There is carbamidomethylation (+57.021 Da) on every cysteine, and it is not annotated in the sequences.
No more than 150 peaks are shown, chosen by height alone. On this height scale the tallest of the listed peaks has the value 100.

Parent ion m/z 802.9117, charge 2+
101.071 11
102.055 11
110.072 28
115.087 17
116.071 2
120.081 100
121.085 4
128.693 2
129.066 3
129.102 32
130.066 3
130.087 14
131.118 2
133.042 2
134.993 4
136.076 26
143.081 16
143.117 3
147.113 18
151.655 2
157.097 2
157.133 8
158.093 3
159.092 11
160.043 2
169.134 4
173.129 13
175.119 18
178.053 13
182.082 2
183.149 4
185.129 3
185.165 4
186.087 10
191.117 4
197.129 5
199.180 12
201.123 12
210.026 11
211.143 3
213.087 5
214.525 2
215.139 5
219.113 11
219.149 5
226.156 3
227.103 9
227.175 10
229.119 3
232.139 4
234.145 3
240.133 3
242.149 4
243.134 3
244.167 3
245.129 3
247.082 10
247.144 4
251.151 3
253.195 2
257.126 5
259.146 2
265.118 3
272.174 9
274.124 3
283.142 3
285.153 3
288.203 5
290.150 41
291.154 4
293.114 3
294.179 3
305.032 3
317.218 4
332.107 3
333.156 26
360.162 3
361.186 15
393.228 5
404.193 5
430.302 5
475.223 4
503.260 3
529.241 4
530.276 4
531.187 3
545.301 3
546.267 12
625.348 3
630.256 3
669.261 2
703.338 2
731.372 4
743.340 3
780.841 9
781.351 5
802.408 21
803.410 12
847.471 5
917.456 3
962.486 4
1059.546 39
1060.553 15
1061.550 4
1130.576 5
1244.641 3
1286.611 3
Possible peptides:
1. [+43.0058]-VFANAPDSACVIGLK | 0.99
Modified residues: carbamylation on the N-terminus; Chemical formula: C70H113N19O22S; Calculated monoisotopic mass: 1603.8028 Da; Precursor mass error: +3.7 ppm; Share of listed intensity explained: 48%; Protein's organism: Homo sapiens; Precursor neutral mass: 1603.809 Da
Ions assigned: y1 = 147.113, y3 = 317.218, y4 = 430.302, y8 = 847.471, y9 = 962.486, y10 = 1059.546, y10 2+ = 530.276, y11 = 1130.576, y12 = 1244.641, b1 = 143.081, b2 = 290.150, b3 = 361.186, b4 = 475.223, b5 = 546.267, y1-H2O = 129.102, y1-NH3 = 130.087, b5-NH3 = 529.241, a1 = 115.087, int ANA = 257.126, int FAN = 333.156, int FANA = 404.193, int PDSAC = 531.187, int PDSACV = 630.256, immonium F = 120.081, immonium C(cam) = 133.042, immonium F 13C = 121.085, b2 13C = 291.154, y10 13C = 1060.553, y10 13C2 = 1061.550

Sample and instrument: The sample was sourced from Homo sapiens. Experimental condition: material: colon tissue; method: LC-MS/MS, Q Exactive HF. For digestion, trypsin was used. Fragmentation | HCD.